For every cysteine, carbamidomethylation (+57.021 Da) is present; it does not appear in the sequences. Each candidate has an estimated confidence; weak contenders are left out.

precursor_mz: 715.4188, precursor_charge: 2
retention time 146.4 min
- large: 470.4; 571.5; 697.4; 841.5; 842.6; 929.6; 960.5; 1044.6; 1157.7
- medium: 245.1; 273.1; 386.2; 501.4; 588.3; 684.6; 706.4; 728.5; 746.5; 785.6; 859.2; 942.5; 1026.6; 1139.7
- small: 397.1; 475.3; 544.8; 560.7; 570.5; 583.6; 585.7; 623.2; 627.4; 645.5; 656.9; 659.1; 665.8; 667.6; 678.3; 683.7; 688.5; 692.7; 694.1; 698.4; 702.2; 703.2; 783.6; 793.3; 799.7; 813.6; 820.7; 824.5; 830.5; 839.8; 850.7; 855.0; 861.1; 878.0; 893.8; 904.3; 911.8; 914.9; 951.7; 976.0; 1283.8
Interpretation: (+26)-VFLDSGTLTPLLK 70%; anything else 30%
Explained peaks:
* 1157.7 = y11
* 470.4 = y4
* 1044.6 = y10
* 960.5 = b9
* 841.5 = b8-H2O
* 929.6 = y9
* 571.5 = y5
* 706.4 = precursor-H2O 2+
* 273.1 = b2
* 245.1 = a2
* 501.4 = b4
* 684.6 = y6
* 1026.6 = y10-H2O
* 728.5 = b7-H2O
* 386.2 = b3
* 942.5 = b9-H2O
* 785.6 = y7
* 588.3 = b5
* 746.5 = b7
* 1283.8 = b12
* 627.4 = b6-H2O
* 570.5 = b5-H2O or y11-H2O 2+
* 824.5 = y8-H2O
* 645.5 = b6

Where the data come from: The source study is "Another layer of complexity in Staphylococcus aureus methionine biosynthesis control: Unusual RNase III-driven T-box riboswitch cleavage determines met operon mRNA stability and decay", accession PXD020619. This sample is of Staphylococcus aureus subsp. aureus str. Newman origin. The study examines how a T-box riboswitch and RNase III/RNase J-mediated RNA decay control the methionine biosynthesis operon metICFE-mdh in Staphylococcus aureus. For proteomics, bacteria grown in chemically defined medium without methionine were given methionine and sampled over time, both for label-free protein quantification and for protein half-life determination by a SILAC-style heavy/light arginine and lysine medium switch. Protease: trypsin. The data were collected using CID fragmentation. The fragment scans are low resolution (about ±0.5 m/z).